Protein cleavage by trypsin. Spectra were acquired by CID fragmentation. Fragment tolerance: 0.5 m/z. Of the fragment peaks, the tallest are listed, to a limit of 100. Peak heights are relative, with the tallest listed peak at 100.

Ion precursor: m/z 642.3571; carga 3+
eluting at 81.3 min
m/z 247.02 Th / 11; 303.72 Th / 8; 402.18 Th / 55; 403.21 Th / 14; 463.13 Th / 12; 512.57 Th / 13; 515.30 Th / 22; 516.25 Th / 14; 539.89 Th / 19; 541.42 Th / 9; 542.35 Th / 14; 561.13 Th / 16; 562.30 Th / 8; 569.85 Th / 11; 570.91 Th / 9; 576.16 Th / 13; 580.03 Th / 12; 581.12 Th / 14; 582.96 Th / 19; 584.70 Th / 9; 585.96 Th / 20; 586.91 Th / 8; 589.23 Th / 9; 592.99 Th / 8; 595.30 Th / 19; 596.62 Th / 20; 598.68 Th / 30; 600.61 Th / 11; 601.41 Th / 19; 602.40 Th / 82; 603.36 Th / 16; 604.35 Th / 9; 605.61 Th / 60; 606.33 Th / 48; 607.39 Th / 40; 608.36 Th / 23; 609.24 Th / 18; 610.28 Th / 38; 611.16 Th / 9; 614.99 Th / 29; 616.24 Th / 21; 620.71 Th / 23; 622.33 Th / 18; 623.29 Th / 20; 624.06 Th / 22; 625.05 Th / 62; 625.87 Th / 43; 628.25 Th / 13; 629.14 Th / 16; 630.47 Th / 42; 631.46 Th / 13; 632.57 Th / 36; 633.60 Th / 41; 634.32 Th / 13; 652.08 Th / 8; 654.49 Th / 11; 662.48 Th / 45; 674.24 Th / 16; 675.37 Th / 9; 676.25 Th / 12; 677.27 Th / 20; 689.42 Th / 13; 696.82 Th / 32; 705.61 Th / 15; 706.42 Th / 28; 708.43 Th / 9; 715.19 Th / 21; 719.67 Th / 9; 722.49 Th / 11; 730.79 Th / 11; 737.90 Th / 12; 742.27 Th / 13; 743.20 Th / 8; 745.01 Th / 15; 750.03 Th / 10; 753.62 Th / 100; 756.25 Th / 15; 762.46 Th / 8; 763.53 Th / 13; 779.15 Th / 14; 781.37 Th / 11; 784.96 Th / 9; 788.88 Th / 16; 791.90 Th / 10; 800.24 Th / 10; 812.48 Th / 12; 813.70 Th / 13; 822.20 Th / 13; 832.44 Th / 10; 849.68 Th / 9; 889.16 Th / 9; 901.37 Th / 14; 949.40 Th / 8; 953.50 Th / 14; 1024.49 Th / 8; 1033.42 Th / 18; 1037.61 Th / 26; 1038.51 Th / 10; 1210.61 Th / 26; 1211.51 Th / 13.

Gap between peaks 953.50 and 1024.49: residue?
Gap 70.99: alanine (A), residue mass 71.04.

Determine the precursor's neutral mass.
1924.049 Da; that is (m/z − 1.00728) times 3.

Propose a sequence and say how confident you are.
LGGVTSLPDLADALSIPASK (near certain, 99%)

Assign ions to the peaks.
y4 402.18, y4 13C 403.21, y5 or b6 515.30, y6 602.40, y6 13C 603.36, b13^2+ 605.61, b7 628.25, b14^2+ 662.48, b16-H2O^2+ 753.62, b16^2+ 762.46, a9 812.48, y17^2+ 849.68, b10 953.50, b11 1024.49, b13 1210.61, b13 13C 1211.51

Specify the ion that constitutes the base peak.
The identity of the m/z 753.62 peak is b16-H2O^2+: the first 16 residues (LGGVTSLPDLADALSI), charge 2+ after loss of water.

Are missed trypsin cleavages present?
Count: 0.